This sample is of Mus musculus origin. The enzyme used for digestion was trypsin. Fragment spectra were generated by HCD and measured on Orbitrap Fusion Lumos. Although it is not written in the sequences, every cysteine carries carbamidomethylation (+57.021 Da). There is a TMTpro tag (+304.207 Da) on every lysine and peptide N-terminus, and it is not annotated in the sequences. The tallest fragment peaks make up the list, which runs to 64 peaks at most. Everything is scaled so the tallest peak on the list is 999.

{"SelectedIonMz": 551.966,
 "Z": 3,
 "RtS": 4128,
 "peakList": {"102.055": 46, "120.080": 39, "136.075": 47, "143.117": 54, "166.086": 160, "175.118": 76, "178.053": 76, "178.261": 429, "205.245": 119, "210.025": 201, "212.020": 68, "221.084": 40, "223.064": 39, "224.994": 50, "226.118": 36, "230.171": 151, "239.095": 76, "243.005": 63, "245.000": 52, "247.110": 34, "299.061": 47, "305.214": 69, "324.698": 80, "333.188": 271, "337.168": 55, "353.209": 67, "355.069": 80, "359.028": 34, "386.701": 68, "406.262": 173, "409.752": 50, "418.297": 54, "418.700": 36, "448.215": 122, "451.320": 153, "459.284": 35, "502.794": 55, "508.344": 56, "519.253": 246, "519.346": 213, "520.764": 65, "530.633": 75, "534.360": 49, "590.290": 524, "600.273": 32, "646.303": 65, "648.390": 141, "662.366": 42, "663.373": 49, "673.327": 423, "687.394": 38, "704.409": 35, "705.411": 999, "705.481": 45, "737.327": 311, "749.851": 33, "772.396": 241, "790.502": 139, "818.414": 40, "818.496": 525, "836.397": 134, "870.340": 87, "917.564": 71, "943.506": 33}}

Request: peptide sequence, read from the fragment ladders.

Neutral mass 1652.876 Da (precursor m/z 551.966, 3+).

y series, read from the C-terminus, starting from water plus a proton (19.018):
y1 175.118: +156.100 = R
y3 333.188: +158.070 = a gap that may be A + S, or G + T (this step gives no order)
y4 448.215: +115.027 = D
y5 519.253: +71.038 = A
y6 590.290: +71.037 = A
y7 737.327: +147.037 = M(+15.99)
y8 836.397: +99.070 = V
From the last y ion to the intact peptide (MH+): 817.49 = a stretch of undetermined residues

From the N-terminus, the b series, with one proton (1.007) as its origin:
b1 406.262: +405.255 = T with the terminal +304.21
b2 519.346: +113.084 = L/I
b3 648.390: +129.044 = E
b4 705.411: +57.021 = G
b5 818.496: +113.085 = L/I
b6 917.564: +99.068 = V

That gives TLEGLVM(ox)AAD<gap 158.070>R; these steps do not settle the rest. I and L are not distinguished.

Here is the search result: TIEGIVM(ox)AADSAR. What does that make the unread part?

Gap 158.070 -> SA (158.069)
Total: 1652.873 Da calculated, 1652.876 Da from the precursor.

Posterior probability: 99%
Matched peaks: 175.118 -> y1; 333.188 -> y3; 448.215 -> y4; 519.253 -> y5; 590.290 -> y6; 737.327 -> y7; 836.397 -> y8; 418.700 -> y8 2+; 406.262 -> b1; 519.346 -> b2; 648.390 -> b3; 705.411 -> b4; 818.496 -> b5; 917.564 -> b6; 673.327 -> y7-CH4SO; 772.396 -> y8-CH4SO; 386.701 -> y8-CH4SO 2+; 687.394 -> b4-H2O; 790.502 -> a5; 530.633 -> p-CH4SO 3+; 247.110 -> int VM(ox); 102.055 -> immonium E; 305.214 -> cleaved tag